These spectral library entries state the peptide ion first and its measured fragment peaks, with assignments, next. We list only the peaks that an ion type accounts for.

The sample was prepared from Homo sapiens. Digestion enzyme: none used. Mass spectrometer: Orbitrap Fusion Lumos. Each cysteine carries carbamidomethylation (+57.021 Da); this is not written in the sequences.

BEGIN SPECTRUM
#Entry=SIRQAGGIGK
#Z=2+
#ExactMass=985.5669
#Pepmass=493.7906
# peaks
986.573 | 100 "prec"
840.468 | 7 "b9"
786.458 | 1 "y8"
783.447 | 11 "b8"
769.431 | 1 "y8-NH3"
755.452 | 9 "a8"
670.363 | 7 "b7"
613.339 | 1 "b6"
204.134 | 7 "y2"
186.124 | 2 "y2-H2O"
173.128 | 1 "a2"
147.113 | 2 "y1"
130.086 | 1 "y1-NH3"
129.102 | 7 "y1-H2O"
END SPECTRUM
Conf.: near certain